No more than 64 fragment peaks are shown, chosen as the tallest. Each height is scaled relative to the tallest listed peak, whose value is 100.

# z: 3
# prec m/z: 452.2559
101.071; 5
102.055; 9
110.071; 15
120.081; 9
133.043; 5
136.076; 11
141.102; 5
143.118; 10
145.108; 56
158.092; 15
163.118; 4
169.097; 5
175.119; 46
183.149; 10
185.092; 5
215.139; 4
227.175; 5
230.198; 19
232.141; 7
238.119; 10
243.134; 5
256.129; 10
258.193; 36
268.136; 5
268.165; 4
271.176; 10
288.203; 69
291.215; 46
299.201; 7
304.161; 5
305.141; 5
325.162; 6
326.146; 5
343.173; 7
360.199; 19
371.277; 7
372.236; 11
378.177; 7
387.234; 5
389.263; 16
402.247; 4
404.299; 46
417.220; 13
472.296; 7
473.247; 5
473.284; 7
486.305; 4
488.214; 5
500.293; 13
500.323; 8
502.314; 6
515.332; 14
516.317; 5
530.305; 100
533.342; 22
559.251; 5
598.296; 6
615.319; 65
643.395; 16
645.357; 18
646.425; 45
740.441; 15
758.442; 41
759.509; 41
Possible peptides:
1. [iTRAQ4plex]-INQDPLGIQGR | firm, 99%
Monoisotopic mass: 1353.7486 Da
Precursor error: -2.0 ppm
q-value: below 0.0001
Protein: Alpha-N-acetylgalactosaminidase (Naga, Q9QWR8)
Position in protein: 305-315
Species: Mus musculus
Order taken from the database: none
Peak labels:
* 175.119 = y(1)
* 232.141 = y(2)
* 360.199 = y(3)
* 473.284 = y(4)
* 530.305 = y(5)
* 643.395 = y(6)
* 740.441 = y(7)
* 258.193 = b(1)
* 372.236 = b(2)
* 500.293 = b(3)
* 615.319 = b(4)
* 158.092 = y(1)-17
* 343.173 = y(3)-17
* 598.296 = b(4)-17
* 230.198 = a(1)
* 472.296 = a(3)
* 268.165 = PLG internal
* 101.071 = immonium Q
* 145.108 = whole tag

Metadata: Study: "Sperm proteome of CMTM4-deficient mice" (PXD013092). organism=Mus musculus. Conditions of this sample: material: sperm; itraq mix: Cmtm4 knockout and wild type. The digesting enzyme was trypsin. Source instrument: Q Exactive.